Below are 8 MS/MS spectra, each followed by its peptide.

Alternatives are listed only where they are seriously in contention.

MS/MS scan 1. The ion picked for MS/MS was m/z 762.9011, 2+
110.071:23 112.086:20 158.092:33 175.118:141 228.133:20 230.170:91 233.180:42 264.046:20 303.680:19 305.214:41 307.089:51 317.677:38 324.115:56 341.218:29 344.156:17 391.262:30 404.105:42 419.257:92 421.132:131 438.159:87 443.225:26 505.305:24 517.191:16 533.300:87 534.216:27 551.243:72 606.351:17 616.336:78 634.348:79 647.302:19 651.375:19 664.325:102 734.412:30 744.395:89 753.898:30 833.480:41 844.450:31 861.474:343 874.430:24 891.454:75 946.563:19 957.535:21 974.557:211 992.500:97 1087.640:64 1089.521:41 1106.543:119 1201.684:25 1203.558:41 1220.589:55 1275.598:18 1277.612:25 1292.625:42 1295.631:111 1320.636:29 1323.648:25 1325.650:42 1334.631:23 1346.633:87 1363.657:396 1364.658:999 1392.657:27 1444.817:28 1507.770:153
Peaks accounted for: y_1 +R (175.12), y_2 +C[+45.9877] (324.12), y_3 +N (438.16), y_4 +I (551.24), y_5 +L (664.33), y_7 +QV (891.45), y_8 +T (992.50), y_9 +N (1106.54), b_1 +[+304.2071]-N (419.26), b_2 +N (533.30), b_3 +T (634.35), b_5 +QV (861.47), b_6 +L (974.56), b_7 +I (1087.64), b_8 +N (1201.68), y_1-NH3 (158.09), y_2-NH3 (307.09), y_3-NH3 (421.13), y_4-NH3 (534.22), y_5-NH3 (647.30), y_7-NH3 (874.43), y_9-NH3 (1089.52), b_3-H2O (616.34), b_4-H2O (744.40), b_5-NH3 (844.45), b_6-NH3 (957.54), a_1 (391.26), a_2 (505.31), a_3 (606.35), a_5 (833.48), a_6 (946.56), p-H2O^2 (753.90), internal QV (228.13), internal NC[+45.9877] (264.05), internal QVL (341.22), internal NTQ (344.16), internal NTQV (443.23), immonium R-NH3 (112.09), cleaved tag (305.21)
What it could be: {"[+304.2071]-NNTQVLINC[+45.9877]R": 0.90}
Source protein: Small nuclear ribonucleoprotein Sm D2 (Snrpd2, P62317)
Location: 38-47
Protein's organism: Mus musculus

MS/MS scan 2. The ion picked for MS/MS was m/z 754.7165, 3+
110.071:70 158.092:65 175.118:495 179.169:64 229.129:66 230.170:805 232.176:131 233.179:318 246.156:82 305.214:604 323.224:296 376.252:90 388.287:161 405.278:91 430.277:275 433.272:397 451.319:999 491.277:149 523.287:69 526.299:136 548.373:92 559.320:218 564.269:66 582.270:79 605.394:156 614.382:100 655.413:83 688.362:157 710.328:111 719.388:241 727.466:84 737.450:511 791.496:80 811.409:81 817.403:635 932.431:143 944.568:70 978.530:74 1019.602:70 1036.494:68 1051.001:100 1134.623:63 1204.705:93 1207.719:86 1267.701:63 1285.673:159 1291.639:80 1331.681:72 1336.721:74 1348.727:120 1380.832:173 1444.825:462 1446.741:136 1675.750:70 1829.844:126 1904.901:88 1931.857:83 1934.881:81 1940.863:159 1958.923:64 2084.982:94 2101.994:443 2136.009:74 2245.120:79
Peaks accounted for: y_1 +R (175.12), y_2 +A (246.16), y_4 +AL (430.28), y_5 +E (559.32), y_6 +E (688.36), y_7 +E (817.40), y_8 +D (932.43), b_1 +[+304.2071]-Q (433.27), b_2 +C[+45.9877] (582.27), b_3 +Q (710.33), y_1-NH3 (158.09), y_2-NH3 (229.13), a_1 (405.28), cleaved tag (305.21)
What it could be: {"[+304.2071]-QC[+45.9877]QTSK[+304.2071]DEEEALAR": 0.90}
Source protein: CWF19-like protein 1 (Cwf19l1, Q8CI33)
Location: 509-522
Protein's organism: Mus musculus

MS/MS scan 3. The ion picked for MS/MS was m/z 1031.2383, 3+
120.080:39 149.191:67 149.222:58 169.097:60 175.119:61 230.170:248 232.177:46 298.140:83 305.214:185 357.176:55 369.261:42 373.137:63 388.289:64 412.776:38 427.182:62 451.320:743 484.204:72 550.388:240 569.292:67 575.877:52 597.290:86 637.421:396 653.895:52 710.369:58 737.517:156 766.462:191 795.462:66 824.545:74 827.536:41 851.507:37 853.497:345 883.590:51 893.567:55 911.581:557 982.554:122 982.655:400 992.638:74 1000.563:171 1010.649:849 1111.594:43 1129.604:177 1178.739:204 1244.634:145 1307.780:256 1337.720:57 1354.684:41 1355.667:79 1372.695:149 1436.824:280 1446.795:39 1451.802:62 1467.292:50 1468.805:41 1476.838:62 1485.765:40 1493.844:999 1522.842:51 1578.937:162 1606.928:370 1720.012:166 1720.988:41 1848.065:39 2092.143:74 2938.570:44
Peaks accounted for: y_1 +K(+304.21) (451.32), y_2 +V (550.39), y_3 +S (637.42), y_4 +E (766.46), y_5 +S (853.50), y_6 +F (1000.56), y_7 +E (1129.60), y_8 +D (1244.63), y_9 +Q (1372.70), y_10 +I (1485.77), b_1 +(+304.21)-K(+304.21) (737.52), b_1^2 (369.26), b_2 +S (824.55), b_2^2 (412.78), b_3 +S (911.58), b_4 +V (1010.65), b_6 +PA (1178.74), b_7 +E (1307.78), b_8 +E (1436.82), b_9 +G (1493.84), b_10 +L (1606.93), b_11 +I (1720.01), b_12 +Q (1848.07), b_14 +DE (2092.14), y_6-H2O (982.55), y_7-H2O (1111.59), y_9-H2O (1354.68), y_9-NH3 (1355.67), b_3-H2O (893.57), b_4-H2O (992.64), b_11-H2O^2 (851.51), a_3 (883.59), a_4 (982.66), a_10 (1578.94), internal PA (169.10), internal PAE (298.14), internal IQD (357.18), internal QDE (373.14), internal PAEE (427.18), internal PAEEG (484.20), internal PAEEGL (597.29), immonium F (120.08), cleaved tag (305.21)
What it could be: {"(+304.21)-K(+304.21)SSVPAEEGLIQDEFSESVK(+304.21)": 0.99}
Mods: a TMTpro tag on the N-terminus, a TMTpro tag on K1 and a TMTpro tag on K20
Precursor mass error: +0.8 ppm
Source protein: Leucyl-cystinyl aminopeptidase (Lnpep, Q8C129)
Location: 334-353
Protein's organism: Mus musculus

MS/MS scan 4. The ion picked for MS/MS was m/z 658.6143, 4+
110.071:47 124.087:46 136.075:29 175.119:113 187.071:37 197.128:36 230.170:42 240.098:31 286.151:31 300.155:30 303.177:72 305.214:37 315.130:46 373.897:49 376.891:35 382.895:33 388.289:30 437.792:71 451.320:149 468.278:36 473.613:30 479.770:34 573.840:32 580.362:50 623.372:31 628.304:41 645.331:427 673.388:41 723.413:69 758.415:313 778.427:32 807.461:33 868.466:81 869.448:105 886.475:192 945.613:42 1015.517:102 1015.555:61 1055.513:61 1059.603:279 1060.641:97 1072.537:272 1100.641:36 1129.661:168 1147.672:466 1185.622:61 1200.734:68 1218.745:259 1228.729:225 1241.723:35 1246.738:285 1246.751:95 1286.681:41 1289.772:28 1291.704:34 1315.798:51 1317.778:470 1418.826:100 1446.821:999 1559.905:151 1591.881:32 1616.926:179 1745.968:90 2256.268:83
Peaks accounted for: y_1 +R (175.12), y_2 +Q (303.18), y_5 +DNL (645.33), y_6 +I (758.42), y_7 +Q (886.48), y_8 +E (1015.52), y_9 +G (1072.54), y_10 +L (1185.62), b_2^2 +(+304.21)-K(+304.21)H (437.79), b_3 +A (945.61), b_4 +D (1060.64), b_5 +S (1147.67), b_6 +V (1246.74), b_7 +A (1317.78), b_8 +E (1446.82), b_9 +L (1559.91), b_10 +G (1616.93), b_11 +E (1745.97), y_2-NH3 (286.15), y_5-NH3 (628.30), y_7-H2O (868.47), y_7-NH3 (869.45), y_9-NH3 (1055.51), b_5-H2O (1129.66), b_6-H2O (1228.73), a_6 (1218.75), a_8 (1418.83), internal AD (187.07), internal VAE (300.16), internal GEQ (315.13), immonium H (110.07), cleaved tag (305.21)
What it could be: {"(+304.21)-K(+304.21)HADSVAELGEQIDNLQR": 0.99}
Mods: a TMTpro tag on the N-terminus and a TMTpro tag on K1
Precursor mass error: +0.3 ppm

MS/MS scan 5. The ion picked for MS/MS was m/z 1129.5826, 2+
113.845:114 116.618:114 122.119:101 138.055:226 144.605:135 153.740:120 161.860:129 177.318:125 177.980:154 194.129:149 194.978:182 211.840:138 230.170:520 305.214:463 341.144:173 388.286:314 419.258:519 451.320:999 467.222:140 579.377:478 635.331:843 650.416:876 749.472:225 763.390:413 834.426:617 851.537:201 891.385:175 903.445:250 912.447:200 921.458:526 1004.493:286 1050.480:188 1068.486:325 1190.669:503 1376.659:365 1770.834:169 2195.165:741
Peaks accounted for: y_1 +K(+304.21) (451.32), y_2 +Q (579.38), y_3 +A (650.42), y_8 (1190.67), b_1 +(+304.21)-N (419.26), b_3 +TD (635.33), b_4 +Q (763.39), b_5 +A (834.43), b_6 +S (921.46), b_7 +M(+15.99) (1068.49), b_6-H2O (903.45), b_7-CH4SO (1004.49), b_7-H2O (1050.48), internal PEN (341.14), cleaved tag (305.21)
What it could be: {"(+304.21)-NTDQASM(+15.99)PENTVAQK(+304.21)": 0.99}
Mods: a TMTpro tag on the N-terminus, oxidation on M7 and a TMTpro tag on K15
Precursor mass error: +0.0 ppm
Source protein: Myosin-10 (Myh10, Q61879)
Location: 366-380
Protein's organism: Mus musculus

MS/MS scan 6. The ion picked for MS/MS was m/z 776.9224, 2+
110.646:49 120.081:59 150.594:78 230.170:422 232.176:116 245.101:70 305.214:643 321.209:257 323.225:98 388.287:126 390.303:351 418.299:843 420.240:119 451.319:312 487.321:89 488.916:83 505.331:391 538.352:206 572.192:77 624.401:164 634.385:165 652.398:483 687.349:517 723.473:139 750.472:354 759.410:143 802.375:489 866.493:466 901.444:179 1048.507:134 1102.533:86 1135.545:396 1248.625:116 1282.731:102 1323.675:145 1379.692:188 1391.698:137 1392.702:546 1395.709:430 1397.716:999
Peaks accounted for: y_1 +K[+304.2071] (451.32), y_2 +S (538.35), y_3 +C[+45.9877] (687.35), y_4 +D (802.38), y_5 +V (901.44), y_6 +F (1048.51), y_7 +S (1135.55), b_1 +[+304.2071]-I (418.30), b_2 +S (505.33), b_3 +F (652.40), b_5 +VD (866.49), b_2-H2O (487.32), b_3-H2O (634.39), a_1 (390.30), a_3 (624.40), immonium F (120.08), cleaved tag (305.21)
What it could be: {"[+304.2071]-ISFVDC[+45.9877]SK[+304.2071]": 0.90}
Source protein: Cystathionine gamma-lyase (Cth, Q8VCN5)
Location: 131-138
Protein's organism: Mus musculus

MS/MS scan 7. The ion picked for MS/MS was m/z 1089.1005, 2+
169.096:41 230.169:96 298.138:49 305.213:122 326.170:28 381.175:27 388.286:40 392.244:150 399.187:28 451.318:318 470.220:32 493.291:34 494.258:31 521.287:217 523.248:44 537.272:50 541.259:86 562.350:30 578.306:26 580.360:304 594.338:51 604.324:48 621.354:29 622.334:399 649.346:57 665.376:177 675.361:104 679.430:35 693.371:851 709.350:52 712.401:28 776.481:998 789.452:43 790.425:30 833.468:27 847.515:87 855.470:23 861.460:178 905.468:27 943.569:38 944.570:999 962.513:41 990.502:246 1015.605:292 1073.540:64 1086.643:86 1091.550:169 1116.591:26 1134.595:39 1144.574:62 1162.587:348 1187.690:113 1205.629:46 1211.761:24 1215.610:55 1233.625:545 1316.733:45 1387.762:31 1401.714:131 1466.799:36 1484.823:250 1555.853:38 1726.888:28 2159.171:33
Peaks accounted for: y_1 +K(+304.21) (451.32), y_2 +E (580.36), y_3 +V (679.43), y_4 +P (776.48), y_5 +A (847.52), y_6 +P (944.57), y_7 +A (1015.61), y_8 +A (1086.64), y_9 +T (1187.69), y_10 +E (1316.73), y_11 +A (1387.76), y_12 +P (1484.82), y_13 +A (1555.85), b_1 +(+304.21)-S (392.24), b_2 +E (521.29), b_3 +T (622.33), b_4 +A (693.37), b_5 +P (790.43), b_6 +A (861.46), b_7 +E (990.50), b_8 +T (1091.55), b_9 +A (1162.59), b_10 +A (1233.63), b_12 +PA (1401.71), b_15 +PVE (1726.89), y_2-H2O (562.35), y_12-H2O (1466.80), b_3-H2O (604.32), b_4-H2O (675.36), b_8-H2O (1073.54), b_9-H2O (1144.57), b_10-H2O (1215.61), a_2 (493.29), a_3 (594.34), a_4 (665.38), a_6 (833.47), a_7 (962.51), a_9 (1134.60), a_10 (1205.63), internal AP (169.10), internal PAE (298.14), internal PVE (326.17), internal ETAP (399.19), internal PAETA (470.22), internal PAPVE (494.26), internal PAETAA (541.26), cleaved tag (305.21)
What it could be: {"(+304.21)-SETAPAETAAPAPVEK(+304.21)": 0.99}
Mods: a TMTpro tag on the N-terminus and a TMTpro tag on K16
Precursor mass error: -0.4 ppm

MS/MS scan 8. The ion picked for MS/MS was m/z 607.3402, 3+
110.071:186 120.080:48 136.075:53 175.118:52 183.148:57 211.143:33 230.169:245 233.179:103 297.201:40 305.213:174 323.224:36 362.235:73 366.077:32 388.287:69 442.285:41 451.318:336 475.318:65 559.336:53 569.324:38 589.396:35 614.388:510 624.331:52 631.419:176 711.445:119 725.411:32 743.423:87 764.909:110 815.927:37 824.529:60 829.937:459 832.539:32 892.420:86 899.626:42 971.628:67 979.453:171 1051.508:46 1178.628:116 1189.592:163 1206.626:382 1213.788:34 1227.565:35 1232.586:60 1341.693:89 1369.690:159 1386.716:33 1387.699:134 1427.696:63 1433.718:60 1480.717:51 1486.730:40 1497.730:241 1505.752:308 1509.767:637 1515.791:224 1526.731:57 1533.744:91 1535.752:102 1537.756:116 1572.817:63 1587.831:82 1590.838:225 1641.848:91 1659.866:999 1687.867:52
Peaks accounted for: y_1 +K[+304.2071] (451.32), y_2 +Y (614.39), y_3 +E (743.42), y_4 +C[+45.9877] (892.42), y_5 +S (979.45), y_7 +PL (1189.59), b_1 +[+304.2071]-G (362.24), b_2 +L (475.32), b_3 +R (631.42), b_8 (1206.63), b_9 +Y (1369.69), y_3-H2O (725.41), b_4-NH3 (711.45), b_5-NH3 (824.53), a_8 (1178.63), a_9 (1341.69), internal SC[+45.9877]E (366.08), immonium Y (136.08), cleaved tag (305.21)
What it could be: {"[+304.2071]-GLRPLSC[+45.9877]EYK[+304.2071]": 0.90}
Source protein: Integrin alpha-8 (Itga8, A2ARA8)
Location: 706-715
Protein's organism: Mus musculus

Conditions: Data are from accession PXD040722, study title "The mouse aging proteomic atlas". Taxonomy: Mus musculus. Enzyme: trypsin. Measured on Orbitrap Fusion Lumos.